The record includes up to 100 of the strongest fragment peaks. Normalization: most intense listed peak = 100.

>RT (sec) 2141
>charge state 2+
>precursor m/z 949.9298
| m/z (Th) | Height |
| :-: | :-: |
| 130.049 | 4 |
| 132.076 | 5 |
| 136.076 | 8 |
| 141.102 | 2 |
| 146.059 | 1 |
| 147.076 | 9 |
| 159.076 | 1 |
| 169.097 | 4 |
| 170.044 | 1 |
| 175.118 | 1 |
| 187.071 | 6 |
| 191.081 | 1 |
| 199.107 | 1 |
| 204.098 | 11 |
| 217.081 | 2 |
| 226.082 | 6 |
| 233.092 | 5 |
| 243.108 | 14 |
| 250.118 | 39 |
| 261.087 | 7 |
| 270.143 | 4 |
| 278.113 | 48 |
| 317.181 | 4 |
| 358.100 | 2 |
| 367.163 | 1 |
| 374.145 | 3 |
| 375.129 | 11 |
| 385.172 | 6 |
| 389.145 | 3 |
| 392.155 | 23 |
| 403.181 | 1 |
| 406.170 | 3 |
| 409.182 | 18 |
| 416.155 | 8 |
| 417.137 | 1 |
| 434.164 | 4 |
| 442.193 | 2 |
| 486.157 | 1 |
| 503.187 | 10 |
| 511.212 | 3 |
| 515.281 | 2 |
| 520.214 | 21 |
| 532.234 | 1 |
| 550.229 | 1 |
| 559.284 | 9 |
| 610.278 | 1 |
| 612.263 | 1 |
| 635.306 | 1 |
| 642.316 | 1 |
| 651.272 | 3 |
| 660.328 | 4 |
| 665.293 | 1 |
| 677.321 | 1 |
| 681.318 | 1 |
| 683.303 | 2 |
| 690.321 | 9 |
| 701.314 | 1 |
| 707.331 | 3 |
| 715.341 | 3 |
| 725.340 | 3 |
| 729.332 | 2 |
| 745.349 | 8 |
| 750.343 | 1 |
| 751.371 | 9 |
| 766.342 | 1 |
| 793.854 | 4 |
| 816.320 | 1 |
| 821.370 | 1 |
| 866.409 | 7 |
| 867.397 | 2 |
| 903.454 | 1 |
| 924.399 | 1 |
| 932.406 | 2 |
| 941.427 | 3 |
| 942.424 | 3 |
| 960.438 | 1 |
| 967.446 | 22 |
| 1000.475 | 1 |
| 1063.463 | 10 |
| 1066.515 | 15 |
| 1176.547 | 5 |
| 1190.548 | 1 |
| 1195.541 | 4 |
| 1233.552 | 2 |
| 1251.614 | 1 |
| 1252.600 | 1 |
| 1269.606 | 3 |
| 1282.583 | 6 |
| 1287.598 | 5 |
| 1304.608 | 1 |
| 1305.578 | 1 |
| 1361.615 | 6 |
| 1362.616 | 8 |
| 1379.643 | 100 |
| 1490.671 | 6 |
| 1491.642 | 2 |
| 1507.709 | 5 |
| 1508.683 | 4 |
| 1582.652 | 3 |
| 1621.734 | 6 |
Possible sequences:
1) NYNQPSEVTDRYDLGQ (confidence 0.99)
Mods: none
Formula: C80H119N23O31
Calculated monoisotopic mass: 1897.8442 Da
Share of listed intensity explained: 72%
Organism: Homo sapiens
Measured neutral mass: 1897.845 Da
Residues the ladder does not order: N1-Y2, R11-D13
Ion assignments: y1-NH3 (130.05); immonium Y (136.08); y1 (147.08); y2-NH3 (187.07); y2 (204.10); internal SE (217.08); internal NQ (243.11); a2 (250.12); b2-NH3 (261.09); b2 (278.11); y3 (317.18); b3-H2O (374.15); b3-NH3 (375.13); b3 (392.16); internal YNQ (406.17); internal QPSE (442.19); b4-NH3 (503.19); b4 (520.21); y12-H2O++ (681.32); y12++ (690.32); y13-H2O++ (745.35); y6 (751.37); b7-NH3 (816.32); y7 (866.41); b8 (932.41); parent-NH3++ (941.43); y8 (967.45); y9 (1066.52); y10 (1195.54); y11 (1282.58); y12-H2O (1361.62); y12-NH3 (1362.62); y12 (1379.64); y13-NH3 (1490.67); y13 (1507.71); b13 (1582.65); y14 (1621.73)

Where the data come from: The sample under study is from Homo sapiens. Spectra were acquired by HCD fragmentation.